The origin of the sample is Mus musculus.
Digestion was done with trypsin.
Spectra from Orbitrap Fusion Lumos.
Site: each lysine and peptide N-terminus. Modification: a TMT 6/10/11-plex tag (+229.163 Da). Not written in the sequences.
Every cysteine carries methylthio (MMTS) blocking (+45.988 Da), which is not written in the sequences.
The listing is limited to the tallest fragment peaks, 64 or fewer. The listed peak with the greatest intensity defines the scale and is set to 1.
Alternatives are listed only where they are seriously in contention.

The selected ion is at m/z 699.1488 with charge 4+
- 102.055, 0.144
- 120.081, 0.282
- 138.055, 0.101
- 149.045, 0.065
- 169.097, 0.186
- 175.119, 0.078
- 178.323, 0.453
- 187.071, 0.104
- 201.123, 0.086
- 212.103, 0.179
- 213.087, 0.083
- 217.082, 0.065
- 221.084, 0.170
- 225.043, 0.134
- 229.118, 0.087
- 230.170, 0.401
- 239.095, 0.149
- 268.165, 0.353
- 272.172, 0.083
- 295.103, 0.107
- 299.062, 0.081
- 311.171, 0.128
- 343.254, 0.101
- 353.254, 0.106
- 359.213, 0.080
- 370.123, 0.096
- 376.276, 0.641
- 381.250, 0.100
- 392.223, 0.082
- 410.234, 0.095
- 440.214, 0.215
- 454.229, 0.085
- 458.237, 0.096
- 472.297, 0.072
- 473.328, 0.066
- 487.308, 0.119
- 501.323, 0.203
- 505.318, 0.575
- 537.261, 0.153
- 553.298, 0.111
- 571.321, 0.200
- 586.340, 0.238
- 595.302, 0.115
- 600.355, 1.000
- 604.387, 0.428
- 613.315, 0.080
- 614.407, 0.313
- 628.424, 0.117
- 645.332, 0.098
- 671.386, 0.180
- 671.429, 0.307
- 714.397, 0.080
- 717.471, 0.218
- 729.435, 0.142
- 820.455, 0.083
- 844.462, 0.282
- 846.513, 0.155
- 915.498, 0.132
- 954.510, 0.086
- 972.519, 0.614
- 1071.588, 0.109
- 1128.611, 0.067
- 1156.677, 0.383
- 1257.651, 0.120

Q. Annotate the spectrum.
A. 102.055 [imm(E)]; 230.170 [whole tag]; 268.165 [int(PAV)]; 311.171 [int(PNV)]; 343.254 [b1]; 376.276 [y1]; 381.250 [int(PAVI)]; 440.214 [int(PNVE)]; 473.328 [a3]; 487.308 [y2-18]; 501.323 [b3]; 505.318 [y2]; 553.298 [int(PNVEI)]; 604.387 [y3]; 614.407 [b4]; 717.471 [y4]; 729.435 [b5]; 844.462 [b6]; 846.513 [y5]; 915.498 [b7]; 954.510 [b8-18]; 972.519 [b8]; 1071.588 [b9]; 1128.611 [b10]; 1156.677 [y8]; 1257.651 [b11]

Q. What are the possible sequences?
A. ISAIN[Deamidated]DAGVGEPAVIPNVEIVEK
Estimated probability: 99%

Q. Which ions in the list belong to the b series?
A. b1, b3, b4, b5, b6, b7, b8, b9, b10 and b11.

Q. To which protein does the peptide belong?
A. Titin (Ttn, A2ASS6), residues 22537 to 22559.

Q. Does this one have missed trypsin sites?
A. None present.

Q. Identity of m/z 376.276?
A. Ion y1 is the peak at m/z 376.276: the last residue (K), charge 1+.